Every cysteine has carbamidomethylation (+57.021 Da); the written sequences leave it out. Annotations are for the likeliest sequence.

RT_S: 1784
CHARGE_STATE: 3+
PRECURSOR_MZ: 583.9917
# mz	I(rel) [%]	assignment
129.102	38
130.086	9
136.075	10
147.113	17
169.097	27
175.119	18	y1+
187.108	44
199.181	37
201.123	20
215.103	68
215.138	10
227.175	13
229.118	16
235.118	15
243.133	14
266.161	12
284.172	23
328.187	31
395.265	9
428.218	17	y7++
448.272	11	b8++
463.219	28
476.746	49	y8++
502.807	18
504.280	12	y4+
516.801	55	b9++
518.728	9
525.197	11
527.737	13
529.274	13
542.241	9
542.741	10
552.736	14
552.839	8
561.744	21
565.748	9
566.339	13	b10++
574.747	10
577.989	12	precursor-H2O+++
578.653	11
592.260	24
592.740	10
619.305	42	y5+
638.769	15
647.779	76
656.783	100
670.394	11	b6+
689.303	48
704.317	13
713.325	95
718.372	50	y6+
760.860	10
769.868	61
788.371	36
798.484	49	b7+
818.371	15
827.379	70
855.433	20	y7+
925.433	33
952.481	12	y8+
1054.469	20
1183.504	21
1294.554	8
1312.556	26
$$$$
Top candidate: ASIRELKPHVDELSR 99%
Mods: none
Molecular formula: C75H128N24O24
Theoretical neutral mass: 1748.9533 Da
Precursor mass error: -0.0 ppm
Bond coverage: 7 of 14
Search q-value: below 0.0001
Species: Dicentrarchus labrax
Observed mass: 1748.953 Da
Residues the ladder does not order: A1-L6, E12-S14

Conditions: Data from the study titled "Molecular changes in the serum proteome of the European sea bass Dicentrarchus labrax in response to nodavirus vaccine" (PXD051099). Species: Dicentrarchus labrax. Experimental condition: material: blood serum. The protease here was trypsin. Analysis was carried out on Orbitrap Exploris 480.